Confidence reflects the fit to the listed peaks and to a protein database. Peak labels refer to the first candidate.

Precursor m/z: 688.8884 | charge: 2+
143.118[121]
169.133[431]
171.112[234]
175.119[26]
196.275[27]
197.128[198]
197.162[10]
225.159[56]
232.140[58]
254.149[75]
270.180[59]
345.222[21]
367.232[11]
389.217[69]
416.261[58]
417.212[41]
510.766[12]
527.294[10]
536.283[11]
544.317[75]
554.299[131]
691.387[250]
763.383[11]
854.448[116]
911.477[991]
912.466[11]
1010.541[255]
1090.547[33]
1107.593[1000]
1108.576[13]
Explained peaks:
mz,ion
143.118,a_2+
169.133,internal VP-CO
171.112,b_2+
175.119,y_1+
197.128,internal VP
232.140,y_2+
254.149,internal PVG
270.180,b_3+
345.222,y_3+
367.232,b_4+
416.261,y_4+
417.212,internal PVGY
527.294,y_5-NH3+
544.317,y_5+
554.299,y_10++
691.387,y_6+
854.448,y_7+
911.477,y_8+
1010.541,y_9+
1107.593,y_10+
Peptide call: GLVPVGYFQALGR, 99%
Modifications: none
Formula: C65H101N17O16
Monoisotopic mass: 1375.7612 Da
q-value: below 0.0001
Source protein: Uncharacterized protein (SMACR_04720, A0A8S8ZJJ2)
Protein's organism: Sordaria macrospora
Residues whose order the peaks leave open: G1-L2

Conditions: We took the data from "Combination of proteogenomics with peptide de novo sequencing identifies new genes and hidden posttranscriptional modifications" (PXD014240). The sample under study is from Sordaria macrospora. Conditions of this sample: strain: R19027 (wild type); genotype: wild type; genome: PRJNA391581; material: mycelium; time: 7 days; medium: BMM liquid medium; method: trypsin digestion, pH 8. Enzymatic digestion was performed using trypsin.